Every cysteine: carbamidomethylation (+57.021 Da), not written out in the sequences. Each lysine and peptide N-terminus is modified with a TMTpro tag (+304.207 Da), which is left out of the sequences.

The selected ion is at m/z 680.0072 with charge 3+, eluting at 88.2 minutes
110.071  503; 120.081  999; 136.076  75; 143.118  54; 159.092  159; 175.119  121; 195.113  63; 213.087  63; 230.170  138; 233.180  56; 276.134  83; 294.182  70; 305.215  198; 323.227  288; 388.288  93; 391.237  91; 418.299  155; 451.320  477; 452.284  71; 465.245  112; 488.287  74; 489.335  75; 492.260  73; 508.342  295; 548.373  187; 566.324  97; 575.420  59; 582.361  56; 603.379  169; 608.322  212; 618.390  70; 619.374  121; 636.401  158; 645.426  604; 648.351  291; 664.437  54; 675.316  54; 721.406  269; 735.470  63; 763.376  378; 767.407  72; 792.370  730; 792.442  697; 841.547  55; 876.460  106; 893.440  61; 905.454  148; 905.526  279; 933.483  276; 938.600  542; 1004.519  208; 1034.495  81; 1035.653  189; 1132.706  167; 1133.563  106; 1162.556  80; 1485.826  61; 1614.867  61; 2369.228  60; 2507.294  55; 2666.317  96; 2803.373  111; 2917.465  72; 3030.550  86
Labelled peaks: 175.119: y1; 492.260: y4; 648.351: y6; 763.376: y7; 876.460: y8; 933.483: y9; 1004.519: y10; 1133.563: y11; 792.370: b4; 905.454: b5; 1034.495: b6; 1162.556: b8; 305.215: tag ion
Match: ENDEIEAGIDGVVSMR (almost certain, 99%)
Mods: only the fixed ones
Monoisotopic mass: 2037.0009 Da
Explained intensity: 24%
Bonds covered: 9 of 15
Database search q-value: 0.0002
From protein: Oxaloacetate tautomerase FAHD1, mitochondrial (Fahd1, Q6AYQ8)
Neutral mass: 2037.000 Da

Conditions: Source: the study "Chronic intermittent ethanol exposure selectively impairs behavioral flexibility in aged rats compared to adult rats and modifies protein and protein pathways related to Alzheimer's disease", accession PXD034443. Derived from Rattus norvegicus. Experimental condition: material: hippocampus; time: young adult (8 weeks old at start); tmt mix: ethanol gavage and water gavage rats; fraction: 7. The digesting enzyme was trypsin. Spectrometer: Q Exactive HF.